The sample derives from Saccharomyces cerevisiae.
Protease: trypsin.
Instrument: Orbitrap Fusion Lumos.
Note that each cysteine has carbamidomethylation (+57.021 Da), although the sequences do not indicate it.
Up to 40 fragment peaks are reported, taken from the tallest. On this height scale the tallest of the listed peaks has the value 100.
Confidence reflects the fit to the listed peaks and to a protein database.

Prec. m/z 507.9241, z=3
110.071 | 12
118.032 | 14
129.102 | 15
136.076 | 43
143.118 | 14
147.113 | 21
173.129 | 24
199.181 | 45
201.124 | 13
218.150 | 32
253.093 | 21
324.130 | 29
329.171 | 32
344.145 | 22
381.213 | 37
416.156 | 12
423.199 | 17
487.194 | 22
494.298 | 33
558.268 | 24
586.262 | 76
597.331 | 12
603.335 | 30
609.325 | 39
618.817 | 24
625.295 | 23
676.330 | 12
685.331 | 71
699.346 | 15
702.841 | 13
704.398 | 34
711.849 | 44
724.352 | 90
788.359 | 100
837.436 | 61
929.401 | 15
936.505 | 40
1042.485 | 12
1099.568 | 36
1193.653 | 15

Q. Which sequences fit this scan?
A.
1. VADHYVLDDLYAK, very strong, 99%

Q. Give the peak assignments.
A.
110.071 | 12 imm H
118.032 | 14 ?
129.102 | 15 y1-H2O
136.076 | 43 imm Y
143.118 | 14 a2
147.113 | 21 y1
173.129 | 24 ?
199.181 | 45 ?
201.124 | 13 y2-NH3
218.150 | 32 y2
253.093 | 21 internal DH
324.130 | 29 internal ADH
329.171 | 32 ?
344.145 | 22 internal LDD
381.213 | 37 y3
416.156 | 12 internal DHY
423.199 | 17 b4
487.194 | 22 internal ADHY
494.298 | 33 y4
558.268 | 24 a5
586.262 | 76 b5
597.331 | 12 ?
603.335 | 30 ?
609.325 | 39 y5
618.817 | 24 y10++
625.295 | 23 ?
676.330 | 12 y11++
685.331 | 71 b6
699.346 | 15 ?
702.841 | 13 y12-H2O++
704.398 | 34 ?
711.849 | 44 y12++
724.352 | 90 y6
788.359 | 100 ?
837.436 | 61 y7
929.401 | 15 ?
936.505 | 40 y8
1042.485 | 12 ?
1099.568 | 36 y9
1193.653 | 15 ?

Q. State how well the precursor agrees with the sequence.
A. Since the calculated m/z is 507.9243, the error works out to -0.4 ppm.

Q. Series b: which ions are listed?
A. b4, b5 and b6.

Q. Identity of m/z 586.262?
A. What appears at m/z 586.262 is b5, namely the first 5 residues (VADHY), charge 1+.

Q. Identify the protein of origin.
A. Delta(7)-sterol 5(6)-desaturase ERG3 (ERG3, P32353), residues 7 to 19.